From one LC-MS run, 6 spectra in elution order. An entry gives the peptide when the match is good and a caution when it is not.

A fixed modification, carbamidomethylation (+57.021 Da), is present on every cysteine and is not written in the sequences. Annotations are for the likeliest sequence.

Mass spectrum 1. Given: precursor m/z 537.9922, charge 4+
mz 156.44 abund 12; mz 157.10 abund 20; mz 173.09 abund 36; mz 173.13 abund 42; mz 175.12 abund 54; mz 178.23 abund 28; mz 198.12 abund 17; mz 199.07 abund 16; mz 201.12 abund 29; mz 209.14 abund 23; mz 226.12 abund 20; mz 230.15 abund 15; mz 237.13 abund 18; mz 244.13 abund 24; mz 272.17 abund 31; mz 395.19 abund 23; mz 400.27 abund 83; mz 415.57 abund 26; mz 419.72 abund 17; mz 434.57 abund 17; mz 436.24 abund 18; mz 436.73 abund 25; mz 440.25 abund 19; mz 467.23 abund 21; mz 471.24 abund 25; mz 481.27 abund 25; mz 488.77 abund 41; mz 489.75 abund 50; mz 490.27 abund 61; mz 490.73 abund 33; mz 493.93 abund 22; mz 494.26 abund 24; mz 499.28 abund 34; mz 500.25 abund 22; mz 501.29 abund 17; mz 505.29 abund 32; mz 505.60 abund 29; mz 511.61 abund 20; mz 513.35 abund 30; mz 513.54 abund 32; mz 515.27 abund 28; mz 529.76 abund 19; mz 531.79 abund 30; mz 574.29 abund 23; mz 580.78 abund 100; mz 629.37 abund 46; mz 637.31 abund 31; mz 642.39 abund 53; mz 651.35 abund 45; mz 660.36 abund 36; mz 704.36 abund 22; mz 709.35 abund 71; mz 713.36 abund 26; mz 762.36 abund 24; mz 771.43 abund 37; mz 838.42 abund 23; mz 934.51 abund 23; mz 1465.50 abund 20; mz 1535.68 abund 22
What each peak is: 173.09 (b2), 175.12 (y1), 400.27 (y3), 513.35 (y4), 642.39 (y5), 771.43 (y6), 934.51 (y7)
Sequence: TASETRSEGS[Phospho]EYEEIPKR
Conf.: very low
Other candidates: TASETRS[Phospho]EGSEYEEIPKR [very low]; TAS[Phospho]ETRSEGSEYEEIPKR [very low]; TASET[Phospho]RSEGSEYEEIPKR [very low]

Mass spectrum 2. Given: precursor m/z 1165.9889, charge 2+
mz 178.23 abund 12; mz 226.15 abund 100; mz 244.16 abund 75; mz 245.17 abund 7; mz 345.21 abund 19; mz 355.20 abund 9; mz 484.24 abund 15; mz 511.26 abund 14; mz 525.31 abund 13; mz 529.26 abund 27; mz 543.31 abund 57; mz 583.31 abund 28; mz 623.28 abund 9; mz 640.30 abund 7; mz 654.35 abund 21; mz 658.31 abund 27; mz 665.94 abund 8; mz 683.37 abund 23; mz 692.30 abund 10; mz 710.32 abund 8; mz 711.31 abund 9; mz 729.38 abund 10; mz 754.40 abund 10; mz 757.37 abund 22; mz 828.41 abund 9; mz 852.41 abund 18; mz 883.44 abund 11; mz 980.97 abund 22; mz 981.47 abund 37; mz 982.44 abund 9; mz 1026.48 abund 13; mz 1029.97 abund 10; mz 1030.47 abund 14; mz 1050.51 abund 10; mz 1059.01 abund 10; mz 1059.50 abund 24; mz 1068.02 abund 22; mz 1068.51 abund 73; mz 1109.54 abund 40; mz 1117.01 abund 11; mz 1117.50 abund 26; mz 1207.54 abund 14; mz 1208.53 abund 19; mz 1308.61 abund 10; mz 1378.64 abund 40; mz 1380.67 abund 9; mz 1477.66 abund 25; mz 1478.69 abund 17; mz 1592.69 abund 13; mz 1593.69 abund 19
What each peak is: 226.15 (y2-H2O), 244.16 (y2), 345.21 (y3), 355.20 (int. PKE), 484.24 (int. PKEE), 511.26 (b5-H2O), 525.31 (y5-H2O), 529.26 (b5), 543.31 (y5), 583.31 (int. PKEEV), 640.30 (b6-H2O), 654.35 (int. PKEEVA), 658.31 (b6), 683.37 (y7-H3PO4), 692.30 (y6-H2O), 710.32 (y6), 729.38 (a7), 754.40 (y8-H3PO4), 757.37 (b7), 828.41 (b8), 883.44 (y9-H3PO4), 1026.48 (b10-H3PO4), 1029.97 (y19-H3PO4++), 1030.47 (y19-H3PO4++ iso1), 1109.54 (y11-H3PO4), 1117.01 (prec-H3PO4++), 1207.54 (y11), 1208.53 (y11 iso1)
Sequence: SSPKEEVAS[Phospho]EPEEAAS[Phospho]PTTPK
Conf.: high
Other candidates: none
Mods: phosphorylation on S9 and phosphorylation on S16; Chemical formula: C91H149N23O44P2; Calculated mass: 2329.9604 Da; Explained intensity: 60%

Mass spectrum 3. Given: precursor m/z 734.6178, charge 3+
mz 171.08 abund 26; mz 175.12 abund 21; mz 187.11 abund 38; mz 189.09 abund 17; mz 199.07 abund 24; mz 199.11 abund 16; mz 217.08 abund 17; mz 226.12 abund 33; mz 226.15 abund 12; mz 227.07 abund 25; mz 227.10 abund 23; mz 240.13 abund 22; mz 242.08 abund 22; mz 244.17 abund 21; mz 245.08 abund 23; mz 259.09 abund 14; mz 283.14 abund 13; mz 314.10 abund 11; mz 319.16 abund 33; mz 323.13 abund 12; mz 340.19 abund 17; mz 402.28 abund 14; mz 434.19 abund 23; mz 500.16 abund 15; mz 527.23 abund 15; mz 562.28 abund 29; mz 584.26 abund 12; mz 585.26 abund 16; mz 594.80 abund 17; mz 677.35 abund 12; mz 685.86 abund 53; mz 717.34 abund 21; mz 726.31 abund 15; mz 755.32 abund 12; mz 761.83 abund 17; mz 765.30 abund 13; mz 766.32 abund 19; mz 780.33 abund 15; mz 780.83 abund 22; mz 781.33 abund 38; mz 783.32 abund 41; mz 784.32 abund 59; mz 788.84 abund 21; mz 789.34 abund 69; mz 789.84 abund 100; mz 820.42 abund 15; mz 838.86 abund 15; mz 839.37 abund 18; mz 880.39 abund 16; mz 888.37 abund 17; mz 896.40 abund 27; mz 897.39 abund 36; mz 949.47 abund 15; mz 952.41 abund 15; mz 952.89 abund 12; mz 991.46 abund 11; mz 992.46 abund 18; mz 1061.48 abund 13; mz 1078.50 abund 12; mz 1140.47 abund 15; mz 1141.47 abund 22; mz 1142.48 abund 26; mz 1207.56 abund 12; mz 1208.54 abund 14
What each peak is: 175.12 (y1), 402.28 (y3), 594.80 (y10-NH3++)
Sequence: GS[Phospho]TES[Phospho]CNTTTEDEDLKVR
Conf.: very low
Other candidates: GSTES[Phospho]CNTT[Phospho]TEDEDLKVR [very low]; GSTES[Phospho]CNT[Phospho]TTEDEDLKVR [very low]; GSTES[Phospho]CNTTT[Phospho]EDEDLKVR [very low]

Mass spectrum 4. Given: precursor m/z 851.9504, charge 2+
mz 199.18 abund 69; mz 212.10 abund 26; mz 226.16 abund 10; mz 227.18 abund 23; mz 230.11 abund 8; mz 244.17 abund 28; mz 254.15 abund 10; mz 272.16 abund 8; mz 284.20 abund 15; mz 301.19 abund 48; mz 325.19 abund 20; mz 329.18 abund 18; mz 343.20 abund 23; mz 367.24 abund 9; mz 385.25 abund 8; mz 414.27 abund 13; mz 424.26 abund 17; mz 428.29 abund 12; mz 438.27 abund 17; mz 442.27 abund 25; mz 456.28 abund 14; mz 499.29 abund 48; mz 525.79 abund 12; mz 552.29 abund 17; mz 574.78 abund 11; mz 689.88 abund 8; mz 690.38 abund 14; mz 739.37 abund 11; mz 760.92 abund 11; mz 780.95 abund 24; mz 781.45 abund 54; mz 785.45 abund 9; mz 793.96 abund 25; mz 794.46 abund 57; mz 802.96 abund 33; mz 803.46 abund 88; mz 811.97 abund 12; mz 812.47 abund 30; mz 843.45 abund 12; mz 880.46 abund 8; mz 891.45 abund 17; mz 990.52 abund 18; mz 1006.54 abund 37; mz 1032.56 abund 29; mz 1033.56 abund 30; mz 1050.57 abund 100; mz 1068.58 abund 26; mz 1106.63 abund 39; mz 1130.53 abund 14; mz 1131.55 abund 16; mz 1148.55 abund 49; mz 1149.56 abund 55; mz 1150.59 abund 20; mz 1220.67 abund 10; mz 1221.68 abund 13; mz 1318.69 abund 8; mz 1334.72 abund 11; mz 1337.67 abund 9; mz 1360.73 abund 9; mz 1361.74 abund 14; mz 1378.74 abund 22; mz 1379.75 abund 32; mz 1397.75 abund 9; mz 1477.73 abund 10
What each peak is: 199.18 (a2), 212.10 (int. GTA-H2O), 226.16 (y2-H2O), 227.18 (b2), 230.11 (int. GTA), 244.17 (y2), 254.15 (int. IGT-H2O), 272.16 (int. IGT), 284.20 (b3), 301.19 (y3), 325.19 (int. VPQ), 329.18 (int. GTAV), 343.20 (int. IGTA), 367.24 (b4-H2O), 385.25 (b4), 428.29 (a5), 438.27 (b5-H2O), 456.28 (b5), 499.29 (y5), 525.79 (y10-H3PO4++), 574.78 (y10++), 689.88 (y14-H3PO4++), 802.96 (prec-H3PO4++), 1050.57 (y10-H3PO4), 1106.63 (b11-H3PO4), 1130.53 (y10-H2O), 1131.55 (y10-H2O iso1), 1148.55 (y10), 1220.67 (y12-H3PO4), 1221.68 (y12-H3PO4 iso1), 1378.74 (y14-H3PO4), 1379.75 (y14-H3PO4 iso1)
Sequence: LIGTAVPQRTS[Phospho]PTGPK
Conf.: fairly high
Other candidates: LIGTAVPQRT[Phospho]SPTGPK [very low]
Mods: phosphorylation on S11; Chemical formula: C71H124N21O25P; Calculated mass: 1701.8815 Da; Explained intensity: 51%

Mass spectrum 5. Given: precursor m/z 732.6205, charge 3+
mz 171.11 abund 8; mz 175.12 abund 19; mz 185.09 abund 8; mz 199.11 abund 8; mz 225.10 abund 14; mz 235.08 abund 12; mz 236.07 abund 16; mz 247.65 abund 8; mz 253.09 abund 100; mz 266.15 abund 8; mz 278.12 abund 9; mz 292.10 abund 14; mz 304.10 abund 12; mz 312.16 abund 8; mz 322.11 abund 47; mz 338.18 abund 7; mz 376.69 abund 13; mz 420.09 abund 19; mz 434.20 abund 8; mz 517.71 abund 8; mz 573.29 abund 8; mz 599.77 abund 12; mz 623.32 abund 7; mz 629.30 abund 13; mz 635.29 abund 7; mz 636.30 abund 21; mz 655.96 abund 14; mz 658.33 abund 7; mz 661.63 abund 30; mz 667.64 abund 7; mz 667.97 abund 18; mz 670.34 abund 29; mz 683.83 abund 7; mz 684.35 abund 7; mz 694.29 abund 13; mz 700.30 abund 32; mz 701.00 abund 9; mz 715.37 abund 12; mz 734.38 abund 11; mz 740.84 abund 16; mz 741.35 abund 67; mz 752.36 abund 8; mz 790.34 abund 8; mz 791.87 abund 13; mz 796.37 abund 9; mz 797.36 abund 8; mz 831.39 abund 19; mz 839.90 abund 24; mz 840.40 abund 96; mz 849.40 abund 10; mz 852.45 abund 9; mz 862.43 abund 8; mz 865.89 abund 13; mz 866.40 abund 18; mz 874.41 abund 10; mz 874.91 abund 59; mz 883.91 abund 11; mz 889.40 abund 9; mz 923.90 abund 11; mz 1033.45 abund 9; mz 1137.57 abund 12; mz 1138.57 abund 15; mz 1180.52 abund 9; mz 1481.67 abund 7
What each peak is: 175.12 (y1), 225.10 (a2), 235.08 (b2-H2O), 247.65 (y3++), 253.09 (b2), 312.16 (y4++), 322.11 (b3-H3PO4), 338.18 (y2), 376.69 (y5++), 420.09 (b3), 434.20 (y6++), 623.32 (y4), 740.84 (y12-H3PO4++), 752.36 (y5), 839.90 (y14-H3PO4++), 849.40 (y6-H2O)
Sequence: DHS[Phospho]PTPSVFNS[Phospho]DEERYR
Conf.: low
Other candidates: DHS[Phospho]PTPS[Phospho]VFNSDEERYR [low]; DHS[Phospho]PT[Phospho]PSVFNSDEERYR [very low]

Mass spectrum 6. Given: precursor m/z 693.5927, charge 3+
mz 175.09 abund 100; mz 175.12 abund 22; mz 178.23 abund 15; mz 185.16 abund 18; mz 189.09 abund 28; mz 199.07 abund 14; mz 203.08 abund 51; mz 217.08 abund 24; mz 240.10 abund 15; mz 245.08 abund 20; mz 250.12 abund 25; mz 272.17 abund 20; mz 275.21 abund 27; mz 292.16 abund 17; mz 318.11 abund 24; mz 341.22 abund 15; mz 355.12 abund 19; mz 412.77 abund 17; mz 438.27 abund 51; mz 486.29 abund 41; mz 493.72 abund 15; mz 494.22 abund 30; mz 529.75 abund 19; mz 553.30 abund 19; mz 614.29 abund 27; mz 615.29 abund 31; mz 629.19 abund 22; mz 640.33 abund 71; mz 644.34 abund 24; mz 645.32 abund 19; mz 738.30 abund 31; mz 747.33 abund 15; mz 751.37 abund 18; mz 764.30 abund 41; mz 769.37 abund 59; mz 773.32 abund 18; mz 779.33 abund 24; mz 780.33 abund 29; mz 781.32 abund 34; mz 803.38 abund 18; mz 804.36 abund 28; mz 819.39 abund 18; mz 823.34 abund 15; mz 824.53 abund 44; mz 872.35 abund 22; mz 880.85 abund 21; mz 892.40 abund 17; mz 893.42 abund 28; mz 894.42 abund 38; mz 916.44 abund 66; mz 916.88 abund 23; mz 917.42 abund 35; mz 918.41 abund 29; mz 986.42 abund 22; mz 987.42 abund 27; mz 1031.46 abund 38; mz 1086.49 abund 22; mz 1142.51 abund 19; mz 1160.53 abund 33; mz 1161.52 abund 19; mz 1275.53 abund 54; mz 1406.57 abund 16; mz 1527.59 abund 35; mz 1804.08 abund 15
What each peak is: 175.09 (a2), 203.08 (b2), 275.21 (y2), 318.11 (b3), 438.27 (y3), 553.30 (y4), 640.33 (y5), 738.30 (y12-H3PO4++), 751.37 (y6-H2O), 769.37 (y6), 916.44 (y7), 1031.46 (y8), 1142.51 (y9-H2O), 1275.53 (y10), 1406.57 (y11)
Sequence: MADTSS[Phospho]MDEDFESDYKK
Conf.: medium
Other candidates: MADT[Phospho]SSMDEDFESDYKK [very low]; MADTS[Phospho]SMDEDFESDYKK [very low]

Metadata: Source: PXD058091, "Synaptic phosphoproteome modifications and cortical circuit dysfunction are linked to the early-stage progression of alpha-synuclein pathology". Species: Mus musculus. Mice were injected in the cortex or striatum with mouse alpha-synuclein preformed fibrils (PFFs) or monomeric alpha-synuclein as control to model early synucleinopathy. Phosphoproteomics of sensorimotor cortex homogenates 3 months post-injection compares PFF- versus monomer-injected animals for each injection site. Recorded for this sample: strain: C57; material: sensorimotor cortex homogenate; treatment: alpha-synuclein preformed fibrils; time: 3 months post-injection; extract: phosphopeptide enrichment (PolyMAC). Digest: trypsin. Mass spectrometer Orbitrap Fusion Lumos, fragmentation HCD.